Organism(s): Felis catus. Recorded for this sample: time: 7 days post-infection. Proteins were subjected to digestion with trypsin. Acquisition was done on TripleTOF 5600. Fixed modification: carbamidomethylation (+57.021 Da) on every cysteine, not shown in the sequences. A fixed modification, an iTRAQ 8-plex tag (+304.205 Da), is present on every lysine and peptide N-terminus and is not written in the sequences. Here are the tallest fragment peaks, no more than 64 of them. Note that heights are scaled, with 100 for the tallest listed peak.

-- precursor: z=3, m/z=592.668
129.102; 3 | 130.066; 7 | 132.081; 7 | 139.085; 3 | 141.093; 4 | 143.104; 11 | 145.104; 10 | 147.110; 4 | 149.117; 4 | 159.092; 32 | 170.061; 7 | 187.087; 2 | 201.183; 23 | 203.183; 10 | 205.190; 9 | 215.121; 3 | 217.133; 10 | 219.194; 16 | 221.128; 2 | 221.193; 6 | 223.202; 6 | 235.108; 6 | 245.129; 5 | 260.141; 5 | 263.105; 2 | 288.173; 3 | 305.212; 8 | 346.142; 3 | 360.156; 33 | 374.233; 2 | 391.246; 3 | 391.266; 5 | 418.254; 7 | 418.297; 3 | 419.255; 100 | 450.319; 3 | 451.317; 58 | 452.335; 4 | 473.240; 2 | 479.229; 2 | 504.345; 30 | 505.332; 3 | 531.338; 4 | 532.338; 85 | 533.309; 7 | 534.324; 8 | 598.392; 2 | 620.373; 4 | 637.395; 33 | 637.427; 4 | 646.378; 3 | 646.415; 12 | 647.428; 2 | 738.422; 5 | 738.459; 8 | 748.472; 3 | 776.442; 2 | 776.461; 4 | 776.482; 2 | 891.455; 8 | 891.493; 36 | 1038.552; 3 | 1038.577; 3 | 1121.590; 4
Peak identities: 159.09 = imm(W); 217.13 = internal-PF-CO; 245.13 = internal-PF; 305.21 = intact tag; 360.16 = internal-PFD; 419.26 = b1; 451.32 = y1; 473.24 = internal-LPFD; 504.35 = a2; 532.34 = b2; 620.37 = y2-NH3; 637.40 = y2; 776.46 = b4; 891.49 = b5; 1038.55 = b6; 1121.59 = b7-H2O
Call: NLPFDFTWK, probability 99%
Source protein: RRM domain-containing protein (HNRNPM, A0ABI7ZIK1)
Location: 710-718
Protein's organism: Felis catus
Measured neutral mass: 1774.982 Da
Order taken from the database: P3-F4